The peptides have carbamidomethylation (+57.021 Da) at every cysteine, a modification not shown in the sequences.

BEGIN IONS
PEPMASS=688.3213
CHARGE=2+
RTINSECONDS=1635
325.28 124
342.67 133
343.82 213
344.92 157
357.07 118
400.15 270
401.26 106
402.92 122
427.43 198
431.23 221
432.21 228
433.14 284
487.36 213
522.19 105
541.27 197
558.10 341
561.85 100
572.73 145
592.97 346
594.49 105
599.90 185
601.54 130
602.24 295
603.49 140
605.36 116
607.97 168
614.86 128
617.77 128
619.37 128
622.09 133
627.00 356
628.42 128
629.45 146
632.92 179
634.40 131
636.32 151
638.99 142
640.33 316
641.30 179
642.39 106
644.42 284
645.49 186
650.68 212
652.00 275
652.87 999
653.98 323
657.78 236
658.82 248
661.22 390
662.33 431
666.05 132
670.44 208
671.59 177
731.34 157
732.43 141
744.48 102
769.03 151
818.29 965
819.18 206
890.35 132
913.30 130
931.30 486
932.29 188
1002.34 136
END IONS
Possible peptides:
- TANSAISEDSPQR (99%)
Mods: none; Formula: C54H90N18O24; Theoretical neutral mass: 1374.6375 Da; Precursor error: -6.9 ppm; Share of listed intensity explained: 23%; Bonds covered: 6 of 12; Source protein: Paraquat-inducible protein B (PqiB like) (PP_2577, Q88JS2); Position in protein: 488-500; Species: Pseudomonas putida
Assigned peaks: y7+ at 818.29; y8+ at 931.30; b6+ at 558.10; y5+ at 602.24; y3+ at 400.15; y7+ M+1 at 819.18; y8+ M+1 at 932.29; y6+ at 731.34; y9+ at 1002.34; b4-NH3+ at 357.07

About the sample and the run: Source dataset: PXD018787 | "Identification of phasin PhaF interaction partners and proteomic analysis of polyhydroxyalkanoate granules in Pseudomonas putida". Species sampled: Pseudomonas putida KT2440. Sample conditions: strain: KT2440; material: PHA granules; medium: M63 nitrogen-limited minimal medium with 15 mM sodium octanoate; time: 24 hours; extract: glycerol gradient granule isolation. Digestion enzyme: trypsin. Fragmentation was carried out by CID, with LTQ Orbitrap Velos as the instrument. Expect fragment mass errors of up to 0.5 m/z.